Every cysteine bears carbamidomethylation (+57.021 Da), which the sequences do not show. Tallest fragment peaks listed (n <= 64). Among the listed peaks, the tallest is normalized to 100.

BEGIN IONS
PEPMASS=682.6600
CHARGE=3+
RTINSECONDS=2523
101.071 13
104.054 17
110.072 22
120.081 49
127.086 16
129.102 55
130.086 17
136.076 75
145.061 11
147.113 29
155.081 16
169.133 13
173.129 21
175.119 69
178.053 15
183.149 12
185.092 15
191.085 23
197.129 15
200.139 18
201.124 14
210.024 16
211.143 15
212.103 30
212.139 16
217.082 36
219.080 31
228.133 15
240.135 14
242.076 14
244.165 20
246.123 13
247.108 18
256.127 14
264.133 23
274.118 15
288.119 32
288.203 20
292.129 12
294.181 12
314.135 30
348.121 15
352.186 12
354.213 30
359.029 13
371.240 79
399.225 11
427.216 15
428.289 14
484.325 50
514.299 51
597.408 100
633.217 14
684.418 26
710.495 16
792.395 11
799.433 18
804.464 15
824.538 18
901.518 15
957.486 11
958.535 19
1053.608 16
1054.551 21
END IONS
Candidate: M(ox)AEDTSPNMNDNILLPVR, probability 98%
Elemental formula: C84H140N24O31S2; Explained intensity: 33%; Protein's organism: Homo sapiens; Measured neutral mass: 2044.958 Da
Annotated peaks: y1 (175.119); y3 (371.240); y4 (484.325); y5 (597.408); y6 (710.495); y7 (824.538); y9 (1053.608); b2 (219.080); b3 (348.121); y3-NH3 (354.213); b2-CH4SO (155.081); b6-H2O (633.217); a2 (191.085); M immonium (104.054)

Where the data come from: Taxon: Homo sapiens. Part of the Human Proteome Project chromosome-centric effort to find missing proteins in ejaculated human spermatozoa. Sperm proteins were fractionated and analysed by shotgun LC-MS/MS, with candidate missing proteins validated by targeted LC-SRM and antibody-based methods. Digestion of the proteins employed trypsin. Frag. method: HCD.